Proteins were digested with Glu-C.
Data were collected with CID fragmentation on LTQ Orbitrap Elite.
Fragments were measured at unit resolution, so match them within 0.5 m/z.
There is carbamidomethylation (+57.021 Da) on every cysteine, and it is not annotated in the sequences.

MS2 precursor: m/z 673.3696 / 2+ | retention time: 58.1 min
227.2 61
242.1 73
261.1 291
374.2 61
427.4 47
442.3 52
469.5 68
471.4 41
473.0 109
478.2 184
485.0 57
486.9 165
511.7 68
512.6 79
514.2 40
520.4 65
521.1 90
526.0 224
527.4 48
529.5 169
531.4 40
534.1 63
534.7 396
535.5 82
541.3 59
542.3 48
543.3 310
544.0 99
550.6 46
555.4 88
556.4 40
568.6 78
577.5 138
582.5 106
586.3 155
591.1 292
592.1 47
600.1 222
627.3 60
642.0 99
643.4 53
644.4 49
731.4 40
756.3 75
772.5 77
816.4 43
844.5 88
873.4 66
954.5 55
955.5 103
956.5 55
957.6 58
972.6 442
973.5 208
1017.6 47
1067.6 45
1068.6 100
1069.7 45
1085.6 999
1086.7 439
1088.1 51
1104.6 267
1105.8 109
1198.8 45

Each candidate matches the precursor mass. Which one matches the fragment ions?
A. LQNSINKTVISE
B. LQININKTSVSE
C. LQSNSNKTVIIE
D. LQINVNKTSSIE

C, sequence LQSNSNKTVIIE.

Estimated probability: 99%
Labelled peaks:
242.1  b2
261.1  y2
374.2  y3
486.9  b9^2
543.3  b10^2
600.1  b11^2
627.3  b6-NH3
644.4  b6
772.5  b7
816.4  y7
873.4  b8
954.5  b9-H2O
955.5  b9-NH3
956.5  b9-NH3 isotope
972.6  b9
973.5  b9 isotope
1017.6  y9
1067.6  b10-H2O
1068.6  b10-NH3
1069.7  b10-NH3 isotope
1085.6  b10
1086.7  b10 isotope
1104.6  y10
1198.8  b11